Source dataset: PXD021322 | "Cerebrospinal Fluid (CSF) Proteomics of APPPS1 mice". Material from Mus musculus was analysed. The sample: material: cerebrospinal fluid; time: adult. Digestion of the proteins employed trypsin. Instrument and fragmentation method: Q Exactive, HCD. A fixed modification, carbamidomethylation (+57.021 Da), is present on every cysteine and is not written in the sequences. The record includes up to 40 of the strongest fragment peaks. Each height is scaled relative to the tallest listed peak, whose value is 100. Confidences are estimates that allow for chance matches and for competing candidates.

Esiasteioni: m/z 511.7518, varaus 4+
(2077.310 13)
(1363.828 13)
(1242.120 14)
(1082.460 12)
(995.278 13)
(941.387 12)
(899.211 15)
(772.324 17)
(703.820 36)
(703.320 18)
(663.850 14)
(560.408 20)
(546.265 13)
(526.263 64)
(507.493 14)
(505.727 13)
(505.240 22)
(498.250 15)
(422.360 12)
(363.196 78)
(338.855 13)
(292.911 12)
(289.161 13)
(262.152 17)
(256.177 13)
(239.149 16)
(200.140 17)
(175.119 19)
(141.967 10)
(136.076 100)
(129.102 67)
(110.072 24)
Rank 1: VRPNEENHKDADLYTSR
Confidence: high
Modified residues: none
Elemental formula: C85H134N28O31
Theoretical neutral mass: 2042.9770 Da
Mass error: +0.5 ppm
Cleavages seen: 5 of 16
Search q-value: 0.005
Observed mass: 2042.978 Da
Labelled peaks: {"imm(H)": 110.072, "imm(Y)": 136.076, "y1": 175.119, "b2-NH3": 239.149, "b2": 256.177, "y2": 262.152, "y3": 363.196, "precursor-NH3⁴⁺": 507.493, "y4": 526.263}